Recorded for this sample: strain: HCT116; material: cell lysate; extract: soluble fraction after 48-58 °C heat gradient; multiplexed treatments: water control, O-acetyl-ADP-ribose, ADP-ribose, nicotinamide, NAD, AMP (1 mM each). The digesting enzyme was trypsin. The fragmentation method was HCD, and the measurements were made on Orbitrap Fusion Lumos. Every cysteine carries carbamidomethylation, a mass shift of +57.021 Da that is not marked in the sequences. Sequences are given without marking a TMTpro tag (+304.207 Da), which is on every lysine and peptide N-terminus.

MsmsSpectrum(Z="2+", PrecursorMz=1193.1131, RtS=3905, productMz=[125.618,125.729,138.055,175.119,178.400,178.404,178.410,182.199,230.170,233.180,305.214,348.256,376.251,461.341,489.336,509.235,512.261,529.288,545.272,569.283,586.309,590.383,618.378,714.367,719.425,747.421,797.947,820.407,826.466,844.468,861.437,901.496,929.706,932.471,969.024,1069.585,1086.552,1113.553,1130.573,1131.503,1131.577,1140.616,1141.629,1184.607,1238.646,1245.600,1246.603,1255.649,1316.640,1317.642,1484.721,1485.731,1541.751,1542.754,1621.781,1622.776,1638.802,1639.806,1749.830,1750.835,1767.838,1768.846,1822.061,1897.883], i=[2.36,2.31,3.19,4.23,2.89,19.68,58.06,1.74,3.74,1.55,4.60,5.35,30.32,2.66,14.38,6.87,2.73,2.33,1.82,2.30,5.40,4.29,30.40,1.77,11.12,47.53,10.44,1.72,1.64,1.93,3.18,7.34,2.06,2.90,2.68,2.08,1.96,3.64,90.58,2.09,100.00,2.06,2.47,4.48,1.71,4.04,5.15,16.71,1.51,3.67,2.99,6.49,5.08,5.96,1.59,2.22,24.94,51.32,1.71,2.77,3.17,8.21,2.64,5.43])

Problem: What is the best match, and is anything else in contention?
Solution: ALEEPGPAADPTAFQGPWAR (confidence 99%)

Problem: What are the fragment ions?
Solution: 175.12: y1, 305.21: cleaved tag, 348.26: a1, 376.25: b1, 461.34: a2, 489.34: b2, 509.24: internal PGPAAD, 512.26: y4-NH3, 529.29: y4, 545.27: internal PTAFQ, 569.28: y5-NH3, 586.31: y5, 590.38: a3, 618.38: b3, 714.37: y6, 719.43: a4, 747.42: b4, 826.47: b5-H2O, 844.47: b5, 861.44: y7, 901.50: b6, 932.47: y8, 1069.59: b8, 1113.55: y10-NH3, 1130.57: y10, 1131.58: y10 isotope, 1140.62: b9, 1141.63: b9 isotope, 1184.61: parent-NH3++, 1245.60: y11, 1246.60: y11 isotope, 1255.65: b10, 1316.64: y12, 1484.72: y14, 1541.75: y15, 1542.75: y15 isotope, 1621.78: y16-NH3, 1622.78: y16-NH3 isotope, 1638.80: y16, 1749.83: y17-H2O, 1750.84: y17-H2O isotope, 1767.84: y17

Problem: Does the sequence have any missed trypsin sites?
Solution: No missed cleavages.